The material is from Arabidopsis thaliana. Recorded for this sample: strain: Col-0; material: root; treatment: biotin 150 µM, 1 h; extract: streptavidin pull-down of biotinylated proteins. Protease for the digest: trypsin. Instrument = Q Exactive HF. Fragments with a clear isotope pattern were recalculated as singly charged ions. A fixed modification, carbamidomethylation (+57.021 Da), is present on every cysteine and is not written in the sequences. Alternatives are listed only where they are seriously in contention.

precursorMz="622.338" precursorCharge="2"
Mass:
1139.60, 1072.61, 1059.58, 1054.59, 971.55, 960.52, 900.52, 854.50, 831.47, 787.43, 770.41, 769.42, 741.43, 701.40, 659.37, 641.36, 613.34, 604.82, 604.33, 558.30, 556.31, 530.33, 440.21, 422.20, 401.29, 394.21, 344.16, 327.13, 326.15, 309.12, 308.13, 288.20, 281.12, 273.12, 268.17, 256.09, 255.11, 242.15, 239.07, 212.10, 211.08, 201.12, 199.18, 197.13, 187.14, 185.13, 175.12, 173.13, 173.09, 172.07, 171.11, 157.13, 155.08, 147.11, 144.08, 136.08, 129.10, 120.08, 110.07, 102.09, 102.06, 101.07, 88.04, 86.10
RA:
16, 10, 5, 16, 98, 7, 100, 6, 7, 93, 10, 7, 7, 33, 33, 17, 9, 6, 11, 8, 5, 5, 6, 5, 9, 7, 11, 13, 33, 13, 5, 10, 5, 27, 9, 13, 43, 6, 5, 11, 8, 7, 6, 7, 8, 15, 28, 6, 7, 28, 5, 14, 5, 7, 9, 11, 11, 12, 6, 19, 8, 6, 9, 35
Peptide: NGTALQT(fo)ELIR, probable
Mods: formylation on T7; Chemical formula: C52H90N16O19; Intensity explained: 71%; Cleavages seen: 9 of 10; Neutral mass: 1242.661 Da; Residues the ladder does not order: N1-G2
Matched peaks: L/I immonium at 86.10 | Q immonium at 101.07 | E immonium at 102.06 | a2 at 144.08 | internal-TA-H2O at 155.08 | internal-AL-CO at 157.13 | b2 at 172.07 | internal-TA at 173.09 | y1 at 175.12 | internal-AL at 185.13 | internal-LQ at 242.15 | b3-H2O at 255.11 | b3-NH3 at 256.09 | b3 at 273.12 | y2 at 288.20 | b4-H2O at 326.15 | b4-NH3 at 327.13 | b4 at 344.16 | y3 at 401.29 | b5-NH3 at 440.21 | y4 at 530.33 | y10-H2O++ at 556.31 | y5-H2O at 641.36 | y5 at 659.37 | y6-H2O at 769.42 | y6-NH3 at 770.41 | y6 at 787.43 | y7 at 900.52 | y8 at 971.55 | y9-H2O at 1054.59 | y9 at 1072.61